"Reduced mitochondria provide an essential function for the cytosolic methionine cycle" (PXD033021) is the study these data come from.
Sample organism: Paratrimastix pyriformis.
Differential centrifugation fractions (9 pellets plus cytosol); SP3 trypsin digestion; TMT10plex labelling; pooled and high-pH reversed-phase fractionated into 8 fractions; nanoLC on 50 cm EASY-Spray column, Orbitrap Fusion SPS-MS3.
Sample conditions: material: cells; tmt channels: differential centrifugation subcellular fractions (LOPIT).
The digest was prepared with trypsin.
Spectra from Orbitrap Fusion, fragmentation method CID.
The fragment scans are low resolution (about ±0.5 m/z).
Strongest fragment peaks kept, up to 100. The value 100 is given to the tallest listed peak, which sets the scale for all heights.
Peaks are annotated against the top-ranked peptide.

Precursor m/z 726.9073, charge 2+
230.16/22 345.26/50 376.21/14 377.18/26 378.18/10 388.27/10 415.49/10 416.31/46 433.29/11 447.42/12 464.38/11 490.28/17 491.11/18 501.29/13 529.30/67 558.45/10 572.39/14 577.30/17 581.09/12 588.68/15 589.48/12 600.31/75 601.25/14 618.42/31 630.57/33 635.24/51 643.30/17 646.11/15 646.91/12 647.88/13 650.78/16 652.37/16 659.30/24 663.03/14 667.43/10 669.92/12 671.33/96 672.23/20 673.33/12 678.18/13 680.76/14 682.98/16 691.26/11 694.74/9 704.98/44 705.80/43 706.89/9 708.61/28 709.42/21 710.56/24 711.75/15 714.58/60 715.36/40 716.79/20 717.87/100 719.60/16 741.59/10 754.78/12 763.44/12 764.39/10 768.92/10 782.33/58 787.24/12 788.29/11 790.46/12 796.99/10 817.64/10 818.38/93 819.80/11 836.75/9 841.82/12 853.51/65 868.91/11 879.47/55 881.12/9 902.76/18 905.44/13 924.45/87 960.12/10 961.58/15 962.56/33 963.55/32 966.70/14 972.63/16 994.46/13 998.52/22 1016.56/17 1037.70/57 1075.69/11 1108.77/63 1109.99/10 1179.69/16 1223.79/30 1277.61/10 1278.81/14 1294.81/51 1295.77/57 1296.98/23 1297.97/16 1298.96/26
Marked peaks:
y5 635.24
y6 +F 782.33
y7 +A 853.51
y8 +A 924.45
y9 +L 1037.70
y10 +A 1108.77
b1 +(tmt)-D 345.26
b2 +A 416.31
b3 +L 529.30
b4 +A 600.31
b5 +A 671.33
b6 +F 818.38
b8 +PT 1016.56
b9 +Y 1179.69
b10 +V 1278.81
b8-H2O 998.52
a2 388.27
a3 501.29
a4 572.39
parent-H2O++ 717.87
b4 M+1 601.25
b5 M+1 672.23
Ranking:
#1 (tmt)-DALAAFPTYVR, very high
Molecular formula: C65[13C]4H106N15[15N]O18 | Precursor mass error: +1.7 ppm | Bonds covered: 9 of 10 | Source protein: DUF214 family protein (PAPYR_256, A0ABQ8UV89) | Protein positions: 991-1001 | Species: Paratrimastix pyriformis | Precursor neutral mass: 1451.800 Da | Cleavage: one end was not made by the enzyme | Residues the ladder does not order: P7-T8